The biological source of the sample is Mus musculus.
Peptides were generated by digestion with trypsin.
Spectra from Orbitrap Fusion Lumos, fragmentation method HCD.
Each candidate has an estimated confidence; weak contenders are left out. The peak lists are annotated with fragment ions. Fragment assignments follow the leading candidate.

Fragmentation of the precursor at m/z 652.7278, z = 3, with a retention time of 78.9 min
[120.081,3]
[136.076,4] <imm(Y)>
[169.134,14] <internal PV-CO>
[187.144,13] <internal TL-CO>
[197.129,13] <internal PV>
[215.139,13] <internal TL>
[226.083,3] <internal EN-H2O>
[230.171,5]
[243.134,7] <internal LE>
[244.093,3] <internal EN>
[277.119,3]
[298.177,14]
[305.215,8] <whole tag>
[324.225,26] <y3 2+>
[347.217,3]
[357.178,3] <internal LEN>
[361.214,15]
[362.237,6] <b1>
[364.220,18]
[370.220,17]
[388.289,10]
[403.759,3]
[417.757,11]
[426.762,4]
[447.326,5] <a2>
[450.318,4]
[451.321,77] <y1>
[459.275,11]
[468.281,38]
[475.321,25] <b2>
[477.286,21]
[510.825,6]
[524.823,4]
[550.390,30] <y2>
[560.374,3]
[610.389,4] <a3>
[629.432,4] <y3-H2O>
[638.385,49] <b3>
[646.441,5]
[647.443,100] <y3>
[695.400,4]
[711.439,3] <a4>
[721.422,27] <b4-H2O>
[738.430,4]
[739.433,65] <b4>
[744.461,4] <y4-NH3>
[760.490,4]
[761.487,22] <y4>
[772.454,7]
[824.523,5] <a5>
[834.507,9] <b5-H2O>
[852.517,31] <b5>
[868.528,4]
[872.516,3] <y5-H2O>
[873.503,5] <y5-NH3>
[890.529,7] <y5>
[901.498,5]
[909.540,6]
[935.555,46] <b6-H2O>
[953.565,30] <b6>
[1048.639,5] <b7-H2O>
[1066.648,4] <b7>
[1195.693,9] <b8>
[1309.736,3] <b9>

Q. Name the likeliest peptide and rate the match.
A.
1) (tmtpro)-GIYTLTLENPVK(tmtpro)	99%

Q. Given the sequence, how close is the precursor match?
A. With a calculated m/z of 652.7269, the error comes to +1.4 ppm.

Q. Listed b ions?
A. b1, b2, b3, b4, b5, b6, b7, b8 and b9.

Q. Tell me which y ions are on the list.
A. y1, y2, y3, y4 and y5.

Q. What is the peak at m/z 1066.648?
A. That peak, m/z 1066.648, is b7: the first 7 residues (GIYTLTL), charge 1+.